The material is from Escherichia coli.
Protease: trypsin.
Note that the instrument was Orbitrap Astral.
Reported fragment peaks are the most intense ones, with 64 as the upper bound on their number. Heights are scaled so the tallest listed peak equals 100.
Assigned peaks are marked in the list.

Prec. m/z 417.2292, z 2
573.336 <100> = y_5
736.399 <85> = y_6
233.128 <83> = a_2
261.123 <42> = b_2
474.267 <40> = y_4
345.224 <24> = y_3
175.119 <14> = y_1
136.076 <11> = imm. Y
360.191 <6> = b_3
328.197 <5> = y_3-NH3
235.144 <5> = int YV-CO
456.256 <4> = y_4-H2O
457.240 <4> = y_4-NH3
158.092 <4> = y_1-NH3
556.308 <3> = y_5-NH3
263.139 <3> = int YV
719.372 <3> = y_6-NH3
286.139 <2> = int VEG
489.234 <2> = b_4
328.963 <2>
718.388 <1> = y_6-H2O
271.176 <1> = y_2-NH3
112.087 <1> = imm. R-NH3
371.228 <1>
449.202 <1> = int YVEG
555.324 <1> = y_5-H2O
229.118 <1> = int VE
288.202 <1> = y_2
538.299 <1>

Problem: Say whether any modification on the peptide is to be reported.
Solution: No.

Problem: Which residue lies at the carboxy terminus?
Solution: Arginine (R)

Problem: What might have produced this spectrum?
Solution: PYVEGLR (confident)

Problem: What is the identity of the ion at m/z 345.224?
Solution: The m/z 345.224 peak is y_3, meaning the last 3 residues (GLR), charge 1+.